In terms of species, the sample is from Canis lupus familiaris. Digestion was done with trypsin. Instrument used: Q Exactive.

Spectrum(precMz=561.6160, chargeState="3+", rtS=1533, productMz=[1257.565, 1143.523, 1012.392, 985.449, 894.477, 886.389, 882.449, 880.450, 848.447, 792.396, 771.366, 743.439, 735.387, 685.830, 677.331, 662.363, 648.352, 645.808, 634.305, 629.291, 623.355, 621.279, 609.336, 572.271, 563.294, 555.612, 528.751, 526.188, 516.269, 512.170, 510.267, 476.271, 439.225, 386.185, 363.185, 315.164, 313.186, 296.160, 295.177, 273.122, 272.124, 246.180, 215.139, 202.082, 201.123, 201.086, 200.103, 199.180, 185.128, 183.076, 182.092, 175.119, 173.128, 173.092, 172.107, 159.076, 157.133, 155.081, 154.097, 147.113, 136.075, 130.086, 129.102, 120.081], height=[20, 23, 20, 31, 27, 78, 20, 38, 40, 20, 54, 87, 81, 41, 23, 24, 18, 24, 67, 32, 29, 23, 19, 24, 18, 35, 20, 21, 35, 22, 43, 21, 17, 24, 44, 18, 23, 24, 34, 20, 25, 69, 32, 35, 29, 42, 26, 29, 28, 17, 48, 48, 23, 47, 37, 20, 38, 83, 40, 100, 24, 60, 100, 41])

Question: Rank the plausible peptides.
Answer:
1. QALLNSAVDHGSDEVK: firm, 99%

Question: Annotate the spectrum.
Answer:
129.10 → y_1-H2O
130.09 → y_1-NH3
147.11 → y_1
157.13 → internal-AL-CO
159.08 → internal-SA
172.11 → a_2
182.09 → b_2-H2O
183.08 → b_2-NH3
185.13 → internal-AL
200.10 → b_2
202.08 → internal-NS
246.18 → y_2
295.18 → b_3-H2O
296.16 → b_3-NH3
313.19 → b_3
315.16 → internal-LNS
386.19 → y_7(2+)
516.27 → b_10-H2O(2+)
528.75 → y_10(2+)
555.61 → prec-H2O(3+)
572.27 → y_11(2+)
609.34 → b_6-H2O
629.29 → y_12(2+)
634.31 → y_6
645.81 → b_13-H2O(2+)
685.83 → y_13(2+)
771.37 → y_7
886.39 → y_8
894.48 → b_9-H2O
985.45 → y_9
1143.52 → y_11
1257.57 → y_12
Probable second peptide in the scan: EAALSTALSEK/2 at m/z 560.30, with b_2 201.09, b_3 272.12, y_3 363.19, y_4 476.27, y_6 648.35, y_7 735.39